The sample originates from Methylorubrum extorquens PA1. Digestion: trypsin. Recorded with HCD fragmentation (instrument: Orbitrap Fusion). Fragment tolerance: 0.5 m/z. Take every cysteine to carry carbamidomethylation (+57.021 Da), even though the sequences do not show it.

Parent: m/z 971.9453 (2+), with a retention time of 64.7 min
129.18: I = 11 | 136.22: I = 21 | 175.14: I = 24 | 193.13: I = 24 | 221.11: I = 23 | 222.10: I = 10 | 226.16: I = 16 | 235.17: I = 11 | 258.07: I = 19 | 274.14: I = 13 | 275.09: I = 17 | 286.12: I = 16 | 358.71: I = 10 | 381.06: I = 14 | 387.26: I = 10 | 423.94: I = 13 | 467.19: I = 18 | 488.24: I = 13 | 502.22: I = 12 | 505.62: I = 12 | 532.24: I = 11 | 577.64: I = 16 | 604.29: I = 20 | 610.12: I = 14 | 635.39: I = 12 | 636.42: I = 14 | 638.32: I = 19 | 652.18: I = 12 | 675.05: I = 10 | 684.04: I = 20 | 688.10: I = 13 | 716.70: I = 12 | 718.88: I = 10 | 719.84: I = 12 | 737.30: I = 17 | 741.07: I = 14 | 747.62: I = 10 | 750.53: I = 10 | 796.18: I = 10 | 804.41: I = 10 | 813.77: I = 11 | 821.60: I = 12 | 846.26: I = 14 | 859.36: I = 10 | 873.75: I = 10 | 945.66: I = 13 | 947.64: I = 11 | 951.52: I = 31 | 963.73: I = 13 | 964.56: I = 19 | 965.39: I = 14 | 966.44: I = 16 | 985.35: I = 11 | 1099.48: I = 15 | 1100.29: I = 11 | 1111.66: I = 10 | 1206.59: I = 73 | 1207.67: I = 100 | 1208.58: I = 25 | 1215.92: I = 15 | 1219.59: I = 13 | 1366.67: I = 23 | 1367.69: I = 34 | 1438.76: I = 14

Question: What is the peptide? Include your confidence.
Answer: GYVGEACPECANFTLVR
Conf.: 0.99

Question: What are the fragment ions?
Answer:
- y10, 1206.59
- a2, 193.13
- y1, 175.14
- y11, 1366.67
- b2, 221.11
- Imm-Y, 136.22
- y11^2, 684.04
- b7, 737.30
- b5-H2O or y4, 488.24
- y2, 274.14
- y5, 635.39
- y3, 387.26

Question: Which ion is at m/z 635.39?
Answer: m/z 635.39, ion y5, the last 5 residues (FTLVR), charge 1+.

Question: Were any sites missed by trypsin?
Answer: None were missed.

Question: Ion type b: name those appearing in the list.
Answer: b2 and b7.

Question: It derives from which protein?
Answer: Vitamin B12-dependent ribonucleotide reductase (KEC54_06265, A0AAX3WK31), residues 1210 to 1226 (not unique: other genes encoding it, 1).